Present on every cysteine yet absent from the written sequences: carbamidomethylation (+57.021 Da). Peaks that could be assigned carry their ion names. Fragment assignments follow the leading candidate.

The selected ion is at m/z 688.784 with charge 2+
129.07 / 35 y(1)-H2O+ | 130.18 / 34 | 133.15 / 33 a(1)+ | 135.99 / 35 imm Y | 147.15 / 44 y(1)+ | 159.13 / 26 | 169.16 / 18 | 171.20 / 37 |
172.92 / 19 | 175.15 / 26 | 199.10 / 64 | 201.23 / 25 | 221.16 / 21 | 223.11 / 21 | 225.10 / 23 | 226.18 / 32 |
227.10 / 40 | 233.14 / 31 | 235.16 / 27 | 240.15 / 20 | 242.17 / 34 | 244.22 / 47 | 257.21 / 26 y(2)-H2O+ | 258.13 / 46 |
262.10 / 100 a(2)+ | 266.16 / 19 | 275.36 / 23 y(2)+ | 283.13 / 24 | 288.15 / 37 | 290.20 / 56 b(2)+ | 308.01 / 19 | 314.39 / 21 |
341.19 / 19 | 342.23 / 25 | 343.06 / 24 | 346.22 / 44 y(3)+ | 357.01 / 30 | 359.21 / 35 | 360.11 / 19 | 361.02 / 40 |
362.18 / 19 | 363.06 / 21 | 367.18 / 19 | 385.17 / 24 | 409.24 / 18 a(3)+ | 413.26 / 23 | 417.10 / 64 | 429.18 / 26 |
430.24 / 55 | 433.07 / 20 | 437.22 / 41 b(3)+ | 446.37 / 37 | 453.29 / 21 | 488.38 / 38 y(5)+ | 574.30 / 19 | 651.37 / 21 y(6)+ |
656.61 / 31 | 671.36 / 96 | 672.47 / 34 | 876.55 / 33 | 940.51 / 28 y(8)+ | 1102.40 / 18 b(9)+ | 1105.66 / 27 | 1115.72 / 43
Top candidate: CEFCEYAAAQK (99%)
Molecular formula: C58H85N15O20S2
Explained intensity: 27%
Neutral mass: 1375.553 Da
Residues whose order the peaks leave open: C1-E2, C4-E5

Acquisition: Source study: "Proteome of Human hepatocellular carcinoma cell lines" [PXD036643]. Taxon: Homo sapiens. Proteomic profiling of nine commonly used hepatocellular carcinoma cell lines, with each cell line's digest fractionated by high-pH reversed-phase chromatography into six fractions and analysed by data-dependent LC-MS/MS. The aim is a proteome overview of the cell lines and a spectral library for DIA quantification. The runs here are the six fractions of one replicate of the HCCLM3 cell line. Digestion enzyme: trypsin. MS/MS on Q Exactive HF, fragmentation by HCD. Fragment m/z values are accurate only to about 0.5.